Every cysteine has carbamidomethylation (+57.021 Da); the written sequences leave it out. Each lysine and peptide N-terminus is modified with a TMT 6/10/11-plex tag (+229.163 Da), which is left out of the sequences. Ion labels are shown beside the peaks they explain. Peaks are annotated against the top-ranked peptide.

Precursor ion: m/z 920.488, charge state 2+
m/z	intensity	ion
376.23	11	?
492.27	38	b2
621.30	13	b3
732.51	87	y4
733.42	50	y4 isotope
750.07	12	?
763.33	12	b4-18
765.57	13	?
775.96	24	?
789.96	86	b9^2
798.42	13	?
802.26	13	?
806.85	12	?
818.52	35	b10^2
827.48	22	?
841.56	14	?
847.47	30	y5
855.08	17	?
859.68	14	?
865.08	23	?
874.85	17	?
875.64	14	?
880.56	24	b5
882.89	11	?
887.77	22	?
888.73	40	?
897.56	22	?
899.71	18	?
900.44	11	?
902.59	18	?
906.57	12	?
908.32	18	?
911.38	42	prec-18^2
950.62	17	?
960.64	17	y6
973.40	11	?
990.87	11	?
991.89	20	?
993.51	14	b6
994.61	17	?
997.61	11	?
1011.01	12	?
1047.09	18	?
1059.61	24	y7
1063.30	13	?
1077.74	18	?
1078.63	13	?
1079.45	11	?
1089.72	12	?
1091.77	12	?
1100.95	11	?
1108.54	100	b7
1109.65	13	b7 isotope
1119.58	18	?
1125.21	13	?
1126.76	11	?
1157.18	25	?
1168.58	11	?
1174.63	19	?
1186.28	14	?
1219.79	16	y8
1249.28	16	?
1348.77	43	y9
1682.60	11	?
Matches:
  FDECVLDKLGW [99%]
Monoisotopic mass: 1838.9643 Da; Intensity explained: 47%; Bond coverage: 8 of 10; Species: Rattus norvegicus

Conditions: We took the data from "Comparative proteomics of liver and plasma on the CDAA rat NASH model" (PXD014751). The sample comes from Rattus norvegicus. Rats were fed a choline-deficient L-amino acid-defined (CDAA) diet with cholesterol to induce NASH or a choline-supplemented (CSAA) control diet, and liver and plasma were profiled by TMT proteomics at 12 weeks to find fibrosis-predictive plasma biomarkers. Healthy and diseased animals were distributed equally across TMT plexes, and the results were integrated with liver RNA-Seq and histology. Experimental condition: strain: Han Wistar (RjHan:WI); time: 12 weeks on diet; diet: CDAA and CSAA animals mixed in one TMT plex. The protease here was trypsin. Tandem mass spectra were obtained on Orbitrap Fusion Lumos by means of CID fragmentation. Fragment masses are of low resolution, good to about 0.5 m/z.